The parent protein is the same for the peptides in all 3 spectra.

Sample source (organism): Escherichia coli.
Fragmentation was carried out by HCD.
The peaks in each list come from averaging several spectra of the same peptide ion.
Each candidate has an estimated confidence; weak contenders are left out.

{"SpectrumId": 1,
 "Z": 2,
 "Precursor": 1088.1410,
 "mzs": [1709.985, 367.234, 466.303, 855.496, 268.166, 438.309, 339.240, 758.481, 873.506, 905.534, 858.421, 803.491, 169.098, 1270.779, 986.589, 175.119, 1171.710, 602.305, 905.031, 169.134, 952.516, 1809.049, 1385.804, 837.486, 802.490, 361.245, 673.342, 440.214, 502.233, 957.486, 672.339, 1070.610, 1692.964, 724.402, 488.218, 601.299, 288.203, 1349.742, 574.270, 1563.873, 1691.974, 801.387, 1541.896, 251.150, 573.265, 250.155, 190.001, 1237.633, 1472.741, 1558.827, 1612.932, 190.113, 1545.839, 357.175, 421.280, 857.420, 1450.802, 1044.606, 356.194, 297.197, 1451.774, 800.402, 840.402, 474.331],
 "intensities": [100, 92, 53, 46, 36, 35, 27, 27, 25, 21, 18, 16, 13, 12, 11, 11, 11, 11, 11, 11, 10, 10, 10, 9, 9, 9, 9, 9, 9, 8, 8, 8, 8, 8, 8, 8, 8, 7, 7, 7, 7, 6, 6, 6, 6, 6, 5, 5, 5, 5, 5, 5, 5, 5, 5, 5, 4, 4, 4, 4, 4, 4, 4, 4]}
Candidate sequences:
  APVVVPAGVDVK(cm)INGQVITIK: 99%
Labelled peaks: {"b2": 169.10, "b3-18": 250.16, "b3": 268.17, "a4": 339.24, "y3": 361.25, "b4": 367.23, "a5": 438.31, "internal-PAGVD": 440.21, "b5": 466.30, "y4": 474.33, "y7": 758.48, "y16^2": 855.50, "y17^2": 905.03, "y17^2 iso1": 905.53, "y10": 1171.71, "y11": 1270.78, "y12": 1385.80, "y14": 1541.90, "y15": 1612.93, "y16-18": 1691.97, "y16-17": 1692.96, "y16": 1709.99, "y17": 1809.05}

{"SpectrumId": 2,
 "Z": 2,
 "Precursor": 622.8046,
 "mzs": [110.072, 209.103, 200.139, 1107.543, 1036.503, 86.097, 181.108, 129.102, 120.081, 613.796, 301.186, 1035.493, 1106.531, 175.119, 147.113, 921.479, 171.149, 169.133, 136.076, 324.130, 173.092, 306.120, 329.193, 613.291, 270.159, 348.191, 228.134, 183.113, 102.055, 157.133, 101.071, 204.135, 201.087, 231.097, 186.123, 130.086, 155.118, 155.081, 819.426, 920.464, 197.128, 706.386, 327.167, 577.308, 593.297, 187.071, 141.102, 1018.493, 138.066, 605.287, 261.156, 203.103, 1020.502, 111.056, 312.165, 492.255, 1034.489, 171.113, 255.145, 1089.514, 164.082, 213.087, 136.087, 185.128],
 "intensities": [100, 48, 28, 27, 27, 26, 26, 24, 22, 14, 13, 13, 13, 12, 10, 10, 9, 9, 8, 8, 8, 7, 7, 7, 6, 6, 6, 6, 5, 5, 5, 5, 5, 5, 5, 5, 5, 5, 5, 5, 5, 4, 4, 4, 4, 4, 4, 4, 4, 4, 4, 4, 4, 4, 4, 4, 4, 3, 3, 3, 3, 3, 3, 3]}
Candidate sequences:
  HADNTLTFGP(ox)R: 99%
Labelled peaks: {"imm(L/I)": 86.10, "imm(H)": 110.07, "imm(F)": 120.08, "y1": 175.12, "a2": 181.11, "internal-AD": 187.07, "b2": 209.10, "y2-18": 270.16, "b3-18": 306.12, "b3": 324.13, "y4": 492.26, "y5": 593.30, "precursor-18^2": 613.80, "y6": 706.39, "y8": 921.48, "y9-18": 1018.49, "y9": 1036.50, "y10": 1107.54}

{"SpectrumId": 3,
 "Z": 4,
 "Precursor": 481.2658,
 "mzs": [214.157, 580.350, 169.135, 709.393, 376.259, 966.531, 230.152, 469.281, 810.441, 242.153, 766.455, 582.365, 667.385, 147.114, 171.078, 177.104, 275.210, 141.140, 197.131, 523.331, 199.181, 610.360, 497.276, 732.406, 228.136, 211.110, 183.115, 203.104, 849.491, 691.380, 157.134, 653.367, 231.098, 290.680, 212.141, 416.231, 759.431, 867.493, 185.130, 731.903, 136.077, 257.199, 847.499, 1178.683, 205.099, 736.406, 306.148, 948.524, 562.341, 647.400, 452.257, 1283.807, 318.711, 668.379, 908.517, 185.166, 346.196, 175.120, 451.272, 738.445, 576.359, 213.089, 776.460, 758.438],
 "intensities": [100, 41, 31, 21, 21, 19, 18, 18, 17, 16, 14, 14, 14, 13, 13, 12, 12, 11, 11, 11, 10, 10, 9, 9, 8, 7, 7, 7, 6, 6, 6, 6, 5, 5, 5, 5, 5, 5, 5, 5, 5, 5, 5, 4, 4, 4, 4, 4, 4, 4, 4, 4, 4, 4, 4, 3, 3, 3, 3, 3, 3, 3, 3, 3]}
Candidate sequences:
  ALLNS(gg)MVIGVTEGFTKK: 99%
Labelled peaks: {"y1": 147.11, "a2": 157.13, "b2": 185.13, "y2-18": 257.20, "y2": 275.21, "y5^2": 290.68, "internal-GFT": 306.15, "y6-18^2": 346.20, "y3": 376.26, "y4": 523.33, "y5-18": 562.34, "y5": 580.35, "y6-18": 691.38, "y6": 709.39, "y7": 810.44, "y9-18": 948.52, "y9": 966.53, "y11": 1178.68}

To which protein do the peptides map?
Large ribosomal subunit protein uL6 (rplF, P0AG55).

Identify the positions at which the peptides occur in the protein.
APVVVPAGVDVKINGQVITIK (7-27), HADNTLTFGPR (45-55), ALLNSMVIGVTEGFTKK (70-86).

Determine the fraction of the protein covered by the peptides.
28% coverage, from 49 of 177 residues.